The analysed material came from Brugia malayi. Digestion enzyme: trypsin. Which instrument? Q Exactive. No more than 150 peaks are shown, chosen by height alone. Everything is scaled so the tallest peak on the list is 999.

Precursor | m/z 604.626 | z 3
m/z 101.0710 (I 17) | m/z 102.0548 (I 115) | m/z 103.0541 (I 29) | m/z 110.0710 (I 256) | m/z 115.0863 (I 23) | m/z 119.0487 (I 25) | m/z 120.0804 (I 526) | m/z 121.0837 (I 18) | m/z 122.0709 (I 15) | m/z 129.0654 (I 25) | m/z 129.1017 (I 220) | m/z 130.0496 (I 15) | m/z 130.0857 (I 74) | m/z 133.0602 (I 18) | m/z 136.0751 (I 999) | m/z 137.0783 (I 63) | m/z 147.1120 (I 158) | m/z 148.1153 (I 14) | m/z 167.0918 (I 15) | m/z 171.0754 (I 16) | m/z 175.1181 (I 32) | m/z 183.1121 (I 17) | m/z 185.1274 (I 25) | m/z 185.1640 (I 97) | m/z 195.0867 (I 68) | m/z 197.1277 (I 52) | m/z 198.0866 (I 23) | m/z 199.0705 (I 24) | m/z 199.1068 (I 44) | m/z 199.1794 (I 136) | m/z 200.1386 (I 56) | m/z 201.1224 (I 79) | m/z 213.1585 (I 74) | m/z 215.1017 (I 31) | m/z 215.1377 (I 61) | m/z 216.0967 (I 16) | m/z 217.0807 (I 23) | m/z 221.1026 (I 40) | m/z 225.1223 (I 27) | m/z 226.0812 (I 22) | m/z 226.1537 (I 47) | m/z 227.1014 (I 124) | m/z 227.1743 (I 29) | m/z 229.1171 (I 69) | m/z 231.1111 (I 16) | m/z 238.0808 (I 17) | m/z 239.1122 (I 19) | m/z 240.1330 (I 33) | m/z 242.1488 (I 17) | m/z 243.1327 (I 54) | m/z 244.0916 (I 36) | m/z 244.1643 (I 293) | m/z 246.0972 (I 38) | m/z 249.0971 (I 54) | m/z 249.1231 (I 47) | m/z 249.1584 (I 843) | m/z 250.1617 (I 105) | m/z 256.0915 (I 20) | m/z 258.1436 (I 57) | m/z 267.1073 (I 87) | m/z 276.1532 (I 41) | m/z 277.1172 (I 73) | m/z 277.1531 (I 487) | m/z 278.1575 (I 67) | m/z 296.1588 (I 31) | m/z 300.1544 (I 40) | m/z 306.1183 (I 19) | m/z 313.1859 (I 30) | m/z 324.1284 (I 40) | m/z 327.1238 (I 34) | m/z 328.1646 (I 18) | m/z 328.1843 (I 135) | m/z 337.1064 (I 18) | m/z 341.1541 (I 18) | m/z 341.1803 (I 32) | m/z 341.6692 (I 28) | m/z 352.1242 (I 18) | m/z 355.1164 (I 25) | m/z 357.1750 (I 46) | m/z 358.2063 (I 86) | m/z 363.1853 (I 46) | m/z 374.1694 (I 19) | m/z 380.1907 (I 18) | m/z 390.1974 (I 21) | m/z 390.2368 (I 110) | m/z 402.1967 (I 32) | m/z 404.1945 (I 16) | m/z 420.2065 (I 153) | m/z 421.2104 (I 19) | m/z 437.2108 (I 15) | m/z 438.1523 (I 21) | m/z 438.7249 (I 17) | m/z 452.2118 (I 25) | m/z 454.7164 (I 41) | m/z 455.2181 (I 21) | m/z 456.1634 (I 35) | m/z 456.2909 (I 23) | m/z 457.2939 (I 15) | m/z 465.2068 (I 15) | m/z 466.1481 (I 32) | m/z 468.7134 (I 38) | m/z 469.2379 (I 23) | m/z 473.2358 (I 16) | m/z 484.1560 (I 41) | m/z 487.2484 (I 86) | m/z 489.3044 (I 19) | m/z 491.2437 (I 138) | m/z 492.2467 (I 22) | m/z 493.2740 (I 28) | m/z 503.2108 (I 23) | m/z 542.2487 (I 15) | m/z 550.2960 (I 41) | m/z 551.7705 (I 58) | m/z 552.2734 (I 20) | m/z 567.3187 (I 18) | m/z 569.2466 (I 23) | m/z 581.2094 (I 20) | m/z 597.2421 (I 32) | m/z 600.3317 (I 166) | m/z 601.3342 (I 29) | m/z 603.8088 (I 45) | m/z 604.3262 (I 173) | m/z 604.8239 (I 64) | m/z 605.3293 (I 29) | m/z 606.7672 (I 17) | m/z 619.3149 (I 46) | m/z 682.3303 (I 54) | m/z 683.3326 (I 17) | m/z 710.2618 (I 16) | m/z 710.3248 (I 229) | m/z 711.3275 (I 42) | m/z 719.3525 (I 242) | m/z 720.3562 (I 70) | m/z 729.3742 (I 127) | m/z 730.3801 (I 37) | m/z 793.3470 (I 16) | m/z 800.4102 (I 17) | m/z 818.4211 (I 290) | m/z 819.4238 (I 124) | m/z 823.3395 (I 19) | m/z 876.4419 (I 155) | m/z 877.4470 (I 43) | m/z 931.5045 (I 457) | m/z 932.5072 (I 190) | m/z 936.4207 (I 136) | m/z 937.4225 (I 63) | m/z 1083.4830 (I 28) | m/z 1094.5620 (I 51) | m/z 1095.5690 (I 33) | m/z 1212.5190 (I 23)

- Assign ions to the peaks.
  y1 +K (147.11), y2 +P (244.16), y3 +N (358.21), y4 +E (487.25), y5 +I (600.33), y6 +E (729.37), y7 +F (876.44), y7++ (438.72), y9++ +PE (551.77), y13++ (793.35), b2 +LI (227.17), b4 +EH (493.27), b5 +G (550.30), b6 +C(cam) (710.32), b7++ +P (404.19), b8 +E (936.42), b8++ (468.71), b9 +F (1083.48), b9++ (542.25), b10 +E (1212.52), b10++ (606.77), y1-H2O (129.10), y1-NH3 (130.09), y2-H2O (226.15), y3-NH3 (341.18), y4-H2O (469.24), a2 (199.18), a6 (682.33), int(EHG-H2O) (306.12), int(EHG) (324.13), int(HGC(cam)) (355.12), int(IEN) (357.18), int(PEF) (374.17), int(IEH) (380.19), int(FEI) (390.20), int(IEHG) (437.21), int(EHGC(cam)) (484.16), int(PEFE) (503.21), immonium E (102.05), immonium H (110.07), immonium F (120.08), immonium F isotope (121.08), y1 isotope (148.12), y9++ isotope (552.27), y5 isotope (601.33), a6 isotope (683.33), b6 isotope (711.33), y6 isotope (730.38), y7 isotope (877.45), b8 isotope (937.42)

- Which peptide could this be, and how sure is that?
  1. LIEHGC(cam)PEFEIENPK 0.99

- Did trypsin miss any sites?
  No missed sites.

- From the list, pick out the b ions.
  b2, b4, b5, b6, b7, b8, b9 and b10.

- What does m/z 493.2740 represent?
  m/z 493.2740 is due to b4, that is, the first 4 residues (LIEH), charge 1+.